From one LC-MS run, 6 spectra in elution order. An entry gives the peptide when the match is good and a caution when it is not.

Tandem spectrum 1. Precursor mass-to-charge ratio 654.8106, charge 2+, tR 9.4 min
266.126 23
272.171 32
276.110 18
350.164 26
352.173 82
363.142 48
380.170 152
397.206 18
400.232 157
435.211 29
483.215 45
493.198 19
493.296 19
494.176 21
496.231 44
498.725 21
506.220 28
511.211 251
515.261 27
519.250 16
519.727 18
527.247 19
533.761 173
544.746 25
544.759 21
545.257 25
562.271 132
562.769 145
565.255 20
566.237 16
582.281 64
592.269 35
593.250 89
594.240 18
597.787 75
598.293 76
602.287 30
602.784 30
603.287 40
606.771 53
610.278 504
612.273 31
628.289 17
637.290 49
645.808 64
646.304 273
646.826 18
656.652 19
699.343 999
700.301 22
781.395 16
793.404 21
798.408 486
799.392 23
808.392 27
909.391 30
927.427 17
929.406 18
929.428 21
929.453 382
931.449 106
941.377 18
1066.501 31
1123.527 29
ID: NAGHMVP[Oxidation]ADQPR
ID confidence: 0.80
Neutral mass: 1307.607 Da
Marked peaks:
m/z 699.343: y(6)
m/z 610.278: b(6)
m/z 798.408: y(7)
m/z 929.453: y(8)
m/z 646.304: precursor-NH3²⁺
m/z 511.211: b(5)
m/z 533.761: y(9)²⁺
m/z 400.232: y(3)
m/z 380.170: b(4)
m/z 562.769: y(10)²⁺ iso1
m/z 562.271: y(10)²⁺
m/z 593.250: b(6)-NH3
m/z 352.173: a(4)
m/z 598.293: y(11)²⁺ iso1
m/z 597.787: y(11)²⁺
m/z 645.808: precursor-H2O²⁺
m/z 582.281: a(6)
m/z 363.142: b(4)-NH3
m/z 483.215: a(5)
m/z 592.269: b(6)-H2O
m/z 272.171: y(2)
m/z 1066.501: y(9)
m/z 909.391: b(9)
m/z 1123.527: y(10)
m/z 515.261: y(4)
m/z 266.126: int AGH
m/z 494.176: b(5)-NH3
m/z 493.198: b(5)-H2O
m/z 781.395: y(7)-NH3

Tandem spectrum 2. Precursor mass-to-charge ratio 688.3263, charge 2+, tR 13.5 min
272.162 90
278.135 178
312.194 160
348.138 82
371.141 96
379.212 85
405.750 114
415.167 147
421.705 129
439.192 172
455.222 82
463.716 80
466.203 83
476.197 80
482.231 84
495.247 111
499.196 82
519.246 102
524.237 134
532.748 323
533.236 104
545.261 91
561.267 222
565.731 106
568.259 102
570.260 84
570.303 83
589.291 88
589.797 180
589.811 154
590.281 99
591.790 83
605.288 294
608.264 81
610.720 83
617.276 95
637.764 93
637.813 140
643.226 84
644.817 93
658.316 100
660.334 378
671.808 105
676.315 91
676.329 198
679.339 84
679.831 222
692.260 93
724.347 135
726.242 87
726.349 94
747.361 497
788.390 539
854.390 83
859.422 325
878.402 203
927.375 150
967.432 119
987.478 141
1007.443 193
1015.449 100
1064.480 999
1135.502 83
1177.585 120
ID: EMQQAQVEEQR
ID confidence: 0.80
Neutral mass: 1374.638 Da
Marked peaks:
m/z 788.390: y(6)
m/z 660.334: y(5)
m/z 859.422: y(7)
m/z 561.267: y(4)
m/z 927.375: b(8)-NH3
m/z 987.478: y(8)
m/z 421.705: y(7)-NH3²⁺
m/z 371.141: b(3)-H2O
m/z 499.196: b(4)-H2O

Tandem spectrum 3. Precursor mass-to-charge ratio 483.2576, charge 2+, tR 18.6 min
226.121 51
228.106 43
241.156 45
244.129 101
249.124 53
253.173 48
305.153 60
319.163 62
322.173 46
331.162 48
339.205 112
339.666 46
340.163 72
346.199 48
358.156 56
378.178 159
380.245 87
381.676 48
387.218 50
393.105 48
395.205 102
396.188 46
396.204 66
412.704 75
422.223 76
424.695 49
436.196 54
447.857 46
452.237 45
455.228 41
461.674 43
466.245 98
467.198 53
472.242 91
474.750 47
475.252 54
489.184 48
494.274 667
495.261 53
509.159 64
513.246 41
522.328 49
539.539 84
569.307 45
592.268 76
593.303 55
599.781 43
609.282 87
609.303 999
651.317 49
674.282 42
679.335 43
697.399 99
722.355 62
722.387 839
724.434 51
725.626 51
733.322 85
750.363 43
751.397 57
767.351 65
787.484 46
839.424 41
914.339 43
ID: DKLDVGYR
ID confidence: 0.85
Neutral mass: 964.501 Da
Marked peaks:
m/z 609.303: y(5)
m/z 722.387: y(6)
m/z 494.274: y(4)
m/z 378.178: y(3)-NH3
m/z 339.205: b(3)-H2O
m/z 395.205: y(3)
m/z 244.129: b(2)
m/z 472.242: b(4)
m/z 592.268: y(5)-NH3
m/z 396.204: b(7)²⁺
m/z 305.153: y(5)²⁺
m/z 475.252: precursor-NH3²⁺ iso1
m/z 226.121: b(2)-H2O
m/z 474.750: precursor-NH3²⁺

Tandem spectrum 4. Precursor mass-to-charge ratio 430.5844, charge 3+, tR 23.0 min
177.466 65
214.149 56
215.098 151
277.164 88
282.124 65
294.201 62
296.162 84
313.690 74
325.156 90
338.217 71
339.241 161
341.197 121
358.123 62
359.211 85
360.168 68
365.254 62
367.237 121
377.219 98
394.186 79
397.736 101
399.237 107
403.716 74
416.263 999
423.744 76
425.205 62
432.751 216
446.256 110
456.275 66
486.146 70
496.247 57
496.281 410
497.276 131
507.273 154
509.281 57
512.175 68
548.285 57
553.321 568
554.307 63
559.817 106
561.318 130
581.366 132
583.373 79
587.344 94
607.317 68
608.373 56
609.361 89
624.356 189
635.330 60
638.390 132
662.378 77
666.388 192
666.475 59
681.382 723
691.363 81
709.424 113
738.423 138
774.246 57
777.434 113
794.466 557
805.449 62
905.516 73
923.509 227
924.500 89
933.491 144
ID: unidentified
Neutral mass: 1288.731 Da

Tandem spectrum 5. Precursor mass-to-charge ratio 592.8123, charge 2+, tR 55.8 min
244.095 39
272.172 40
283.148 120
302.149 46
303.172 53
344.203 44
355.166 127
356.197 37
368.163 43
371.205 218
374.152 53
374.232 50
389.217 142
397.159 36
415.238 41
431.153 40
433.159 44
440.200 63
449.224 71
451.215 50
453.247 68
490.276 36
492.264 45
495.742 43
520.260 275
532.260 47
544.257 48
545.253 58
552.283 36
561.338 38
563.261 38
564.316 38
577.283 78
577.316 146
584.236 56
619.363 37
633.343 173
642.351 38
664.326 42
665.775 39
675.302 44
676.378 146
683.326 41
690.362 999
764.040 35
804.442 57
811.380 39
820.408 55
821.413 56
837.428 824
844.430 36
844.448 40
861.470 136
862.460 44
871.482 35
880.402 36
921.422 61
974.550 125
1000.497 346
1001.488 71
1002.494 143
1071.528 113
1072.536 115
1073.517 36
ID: LAFYGLMQNK
ID confidence: 0.80
Alternatives: LAYFGLMQNK, probability 0.10
Neutral mass: 1183.610 Da
Marked peaks (first sequence):
m/z 690.362: y(6)
m/z 1000.497: y(8)
m/z 520.260: y(4)
m/z 371.205: y(3)-H2O
m/z 633.343: y(5)
m/z 389.217: y(3)
m/z 1072.536: y(9) iso1
m/z 1071.528: y(9)
m/z 374.152: int MQN
m/z 368.163: int FYG
m/z 552.283: b(5)

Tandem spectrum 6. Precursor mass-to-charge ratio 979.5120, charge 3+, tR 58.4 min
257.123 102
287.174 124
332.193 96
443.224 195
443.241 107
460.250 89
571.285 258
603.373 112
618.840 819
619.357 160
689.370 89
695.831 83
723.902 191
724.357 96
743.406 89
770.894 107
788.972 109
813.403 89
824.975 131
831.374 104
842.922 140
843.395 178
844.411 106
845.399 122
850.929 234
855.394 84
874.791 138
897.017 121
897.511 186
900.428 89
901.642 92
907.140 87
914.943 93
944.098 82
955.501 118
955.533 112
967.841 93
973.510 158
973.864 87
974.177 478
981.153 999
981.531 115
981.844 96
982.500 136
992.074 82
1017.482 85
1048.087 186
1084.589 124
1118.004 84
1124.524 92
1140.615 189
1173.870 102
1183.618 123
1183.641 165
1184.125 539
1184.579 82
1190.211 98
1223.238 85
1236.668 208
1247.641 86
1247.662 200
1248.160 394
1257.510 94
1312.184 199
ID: no reliable match
Neutral mass: 2935.514 Da

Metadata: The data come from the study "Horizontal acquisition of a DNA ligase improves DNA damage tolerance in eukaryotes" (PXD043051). Sample from Adineta vaga. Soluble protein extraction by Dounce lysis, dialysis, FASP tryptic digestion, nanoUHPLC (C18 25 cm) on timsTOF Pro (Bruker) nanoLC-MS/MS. Sample details: material: whole animal soluble protein extract. Digestion enzyme: trypsin. The spectra were recorded on timsTOF Pro.